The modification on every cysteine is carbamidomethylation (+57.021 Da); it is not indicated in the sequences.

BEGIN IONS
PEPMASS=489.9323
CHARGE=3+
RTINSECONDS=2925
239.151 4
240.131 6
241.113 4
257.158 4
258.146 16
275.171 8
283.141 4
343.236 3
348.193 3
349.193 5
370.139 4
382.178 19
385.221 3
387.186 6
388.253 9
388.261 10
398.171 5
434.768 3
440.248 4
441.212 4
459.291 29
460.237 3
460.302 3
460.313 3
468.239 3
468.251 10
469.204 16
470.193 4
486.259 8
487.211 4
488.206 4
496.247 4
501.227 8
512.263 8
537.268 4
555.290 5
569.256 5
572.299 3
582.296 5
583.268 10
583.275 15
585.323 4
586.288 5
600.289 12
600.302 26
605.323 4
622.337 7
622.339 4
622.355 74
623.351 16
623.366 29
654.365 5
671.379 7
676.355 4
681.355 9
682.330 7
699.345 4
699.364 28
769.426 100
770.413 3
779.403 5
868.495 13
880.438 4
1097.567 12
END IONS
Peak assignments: y2+ 275.171, y3+ 388.253, y4+ 459.291, y5+ 622.355, y6+ 769.426, y6++ 385.221, y7+ 868.495, y9+ 1097.567, b3+ 258.146, b5+ 486.259, b6+ 600.302, b7+ 699.364, y5-NH3+ 605.323, y12-NH3++ 676.355, b3-H2O+ 240.131, b5-H2O+ 468.251, b6-H2O+ 582.296, b6-NH3+ 583.275, b7-H2O+ 681.355, b7-NH3+ 682.330, internal YAI 348.193, internal FYA 382.178, internal SAID 387.186
Suggested sequence: VSAIDNVFYAIQK (99%)
Mods: none
Mass error: -1.3 ppm
Intensity explained: 62%
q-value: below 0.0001
Precursor neutral mass: 1466.775 Da

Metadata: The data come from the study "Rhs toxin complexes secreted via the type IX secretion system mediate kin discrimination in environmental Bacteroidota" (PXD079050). The sample analysed here came from Chryseobacterium nematophagum. Sample details: material: culture supernatant (secreted proteins); genotype: wild type; time: overnight culture; extract: TCA precipitation. Digestion protease: trypsin. MS used: timsTOF HT.